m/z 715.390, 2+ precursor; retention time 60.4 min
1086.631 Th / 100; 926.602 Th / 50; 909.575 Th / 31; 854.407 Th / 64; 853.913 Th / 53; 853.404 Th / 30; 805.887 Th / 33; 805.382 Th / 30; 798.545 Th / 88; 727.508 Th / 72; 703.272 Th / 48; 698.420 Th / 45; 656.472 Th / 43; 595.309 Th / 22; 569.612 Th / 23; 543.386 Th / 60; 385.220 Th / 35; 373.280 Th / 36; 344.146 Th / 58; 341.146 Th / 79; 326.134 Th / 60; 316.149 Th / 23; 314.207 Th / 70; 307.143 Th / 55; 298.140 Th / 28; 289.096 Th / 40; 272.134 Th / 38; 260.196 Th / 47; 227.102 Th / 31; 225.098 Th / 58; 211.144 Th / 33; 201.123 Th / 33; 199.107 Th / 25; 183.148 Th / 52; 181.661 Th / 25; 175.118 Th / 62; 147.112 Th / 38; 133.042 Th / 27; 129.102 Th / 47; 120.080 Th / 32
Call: (fo)-ESVC(cam)QAALGLILK, probability 0.80; or ES(fo)VC(cam)QAALGLILK, probability 0.10
These differ only in where the modification sits.
Precursor neutral mass: 1428.765 Da
Fragment assignments (best match): y1 at 147.11, y2 at 260.20, y3 at 373.28, y5 at 543.39, y6 at 656.47, y7 at 727.51, y8 at 798.55, y9 at 926.60, y10 at 1086.63, b3 at 344.15, b6 at 703.27, y1-H2O at 129.10, y9-NH3 at 909.58, b3-H2O at 326.13, a3 at 316.15, int(C(cam)Q) at 289.10, imm. C(cam) at 133.04

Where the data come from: Taxon: Mus musculus. The sample: material: keratinocytes; genotype: Cre-inducible TurboID-MAP3K1 transgenic. The proteins had been digested by trypsin. MS instrument: Orbitrap Eclipse | fragmentation: HCD.